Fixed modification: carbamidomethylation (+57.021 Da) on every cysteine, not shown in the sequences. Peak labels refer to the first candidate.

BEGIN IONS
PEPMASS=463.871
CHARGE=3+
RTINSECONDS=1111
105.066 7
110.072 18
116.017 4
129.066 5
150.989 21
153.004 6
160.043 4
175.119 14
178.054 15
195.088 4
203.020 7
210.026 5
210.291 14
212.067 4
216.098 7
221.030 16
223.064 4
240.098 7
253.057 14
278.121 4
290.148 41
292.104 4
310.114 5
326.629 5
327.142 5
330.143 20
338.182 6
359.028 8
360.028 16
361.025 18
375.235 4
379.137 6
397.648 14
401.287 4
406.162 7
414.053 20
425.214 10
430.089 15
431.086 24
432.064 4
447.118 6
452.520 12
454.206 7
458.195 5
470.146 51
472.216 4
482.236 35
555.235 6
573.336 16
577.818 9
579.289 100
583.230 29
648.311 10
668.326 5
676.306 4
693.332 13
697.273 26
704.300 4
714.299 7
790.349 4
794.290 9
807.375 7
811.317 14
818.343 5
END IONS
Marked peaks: 175.119 y1 +R | 338.182 y2 +Y | 425.214 y3 +S | 482.236 y4 +G | 579.289 y5 +P | 290.148 y5++ | 693.332 y6 +N | 807.375 y7 +N | 195.088 b2 +HG | 310.114 b3 +D | 470.146 b4 +C | 583.230 b5 +L | 697.273 b6 +N | 811.317 b7 +N | 406.162 b7++ | 676.306 y6-NH3 | 790.349 y7-NH3 | 292.104 b3-H2O | 794.290 b7-NH3 | 397.648 b7-NH3++ | 555.235 a5 | 458.195 prec-NH3+++ | 110.072 imm H
Candidate: HGDCLNNPGSYR
Confidence: 99%
Close rivals: none
Mods: only the fixed ones
Chemical formula: C56H84N20O20S
Matched intensity: 53%
Cleavages seen: 10 of 11
Neutral mass: 1388.591 Da

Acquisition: Sample origin: Homo sapiens. Recorded for this sample: strain: U2OS; material: cells; method: Q Exactive HF; fraction: F2. The proteins underwent trypsin digestion. These are HCD spectra.